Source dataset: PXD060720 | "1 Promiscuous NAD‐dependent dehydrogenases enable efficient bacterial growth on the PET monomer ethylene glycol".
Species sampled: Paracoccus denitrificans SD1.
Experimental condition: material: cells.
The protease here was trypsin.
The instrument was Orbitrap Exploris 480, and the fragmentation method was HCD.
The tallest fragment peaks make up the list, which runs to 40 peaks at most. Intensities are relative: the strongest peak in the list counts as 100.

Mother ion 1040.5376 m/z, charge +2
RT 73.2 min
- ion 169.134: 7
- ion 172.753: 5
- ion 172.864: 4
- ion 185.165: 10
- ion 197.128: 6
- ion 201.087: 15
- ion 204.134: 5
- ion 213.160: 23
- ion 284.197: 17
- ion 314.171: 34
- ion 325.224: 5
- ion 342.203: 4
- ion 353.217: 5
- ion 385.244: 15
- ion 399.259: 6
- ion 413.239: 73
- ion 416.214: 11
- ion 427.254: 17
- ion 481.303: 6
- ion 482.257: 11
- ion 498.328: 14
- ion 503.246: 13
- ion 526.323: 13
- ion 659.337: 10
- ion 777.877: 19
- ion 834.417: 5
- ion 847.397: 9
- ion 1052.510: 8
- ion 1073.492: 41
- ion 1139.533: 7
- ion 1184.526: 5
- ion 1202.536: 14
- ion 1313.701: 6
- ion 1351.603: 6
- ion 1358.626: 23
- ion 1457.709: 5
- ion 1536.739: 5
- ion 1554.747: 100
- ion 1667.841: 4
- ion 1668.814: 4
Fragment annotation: 169.134 -> internal PV-CO, 185.165 -> a2, 197.128 -> internal PV, 201.087 -> internal AE, 204.134 -> y2, 213.160 -> b2, 284.197 -> b3, 314.171 -> internal LAE, 353.217 -> internal PVGV, 385.244 -> a4, 413.239 -> b4, 416.214 -> y4, 427.254 -> internal LAEI, 482.257 -> internal PVGVE, 498.328 -> a5, 503.246 -> y5, 526.323 -> b5, 659.337 -> y7, 777.877 -> y16^2, 834.417 -> y17^2, 847.397 -> y9, 1073.492 -> y11, 1184.526 -> y12-H2O, 1202.536 -> y12, 1358.626 -> y14, 1536.739 -> y16-H2O, 1554.747 -> y16, 1667.841 -> y17
Suggested sequence: VLAEIPVGVEPEGMGVSPDGK (almost certain)
Modifications: none; Molecular formula: C91H150N22O31S; Monoisotopic mass: 2079.0558 Da; Mass error: +2.3 ppm; Bonds covered: 12 of 20; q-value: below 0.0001; Precursor neutral mass: 2079.061 Da